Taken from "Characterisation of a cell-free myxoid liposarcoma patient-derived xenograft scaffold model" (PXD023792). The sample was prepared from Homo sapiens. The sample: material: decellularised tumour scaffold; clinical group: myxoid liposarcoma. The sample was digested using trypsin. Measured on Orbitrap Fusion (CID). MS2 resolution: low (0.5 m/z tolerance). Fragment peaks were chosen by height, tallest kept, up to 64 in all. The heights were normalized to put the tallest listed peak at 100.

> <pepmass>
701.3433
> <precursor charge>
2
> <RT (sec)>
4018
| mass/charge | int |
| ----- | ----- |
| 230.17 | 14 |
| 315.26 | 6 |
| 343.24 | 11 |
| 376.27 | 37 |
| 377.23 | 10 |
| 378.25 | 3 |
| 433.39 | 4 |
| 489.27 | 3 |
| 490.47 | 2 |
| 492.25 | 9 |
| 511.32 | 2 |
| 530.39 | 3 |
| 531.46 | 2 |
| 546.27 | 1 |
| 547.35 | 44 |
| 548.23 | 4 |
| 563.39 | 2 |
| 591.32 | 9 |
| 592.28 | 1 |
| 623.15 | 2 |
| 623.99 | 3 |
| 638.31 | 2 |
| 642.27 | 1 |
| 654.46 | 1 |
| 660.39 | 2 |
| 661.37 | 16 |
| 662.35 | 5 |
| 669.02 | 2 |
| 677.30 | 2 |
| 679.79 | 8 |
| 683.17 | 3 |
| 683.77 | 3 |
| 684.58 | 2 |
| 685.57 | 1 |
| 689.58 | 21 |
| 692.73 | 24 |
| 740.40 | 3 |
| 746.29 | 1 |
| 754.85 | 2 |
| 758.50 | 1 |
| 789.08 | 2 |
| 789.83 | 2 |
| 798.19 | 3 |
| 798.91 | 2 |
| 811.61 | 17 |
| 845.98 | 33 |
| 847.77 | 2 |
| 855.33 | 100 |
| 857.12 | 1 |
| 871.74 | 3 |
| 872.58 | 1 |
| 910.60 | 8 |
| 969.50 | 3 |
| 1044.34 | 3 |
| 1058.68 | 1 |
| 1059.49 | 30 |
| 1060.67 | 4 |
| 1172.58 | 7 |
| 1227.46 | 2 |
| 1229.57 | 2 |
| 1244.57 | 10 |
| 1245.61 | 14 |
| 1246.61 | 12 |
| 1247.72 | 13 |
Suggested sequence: (+229.16)-IC(+45.99)VC(+45.99)DNGK(+229.16)
Conf.: 0.99
Alternative assignments: none
Molecular formula: C51[13C]8H102N12[15N]2O16S4
Intensity explained: 52%
Bond coverage: 7 of 7
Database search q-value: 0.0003
From protein: Collagen alpha-1(I) chain (COL1A1, P02452)
Location: 60-67
Taxon: Homo sapiens
Observed mass: 1400.672 Da
Order not shown by the fragments: none
Identified fragments:
m/z 376.27: y1
m/z 433.39: y2
m/z 547.35: y3
m/z 910.60: y6
m/z 1059.49: y7
m/z 343.24: b1
m/z 492.25: b2
m/z 591.32: b3
m/z 740.40: b4
m/z 855.33: b5
m/z 969.50: b6
m/z 315.26: a1
m/z 563.39: a3
m/z 377.23: y1 isotope
m/z 548.23: y3 isotope
m/z 592.28: b3 isotope
m/z 1060.67: y7 isotope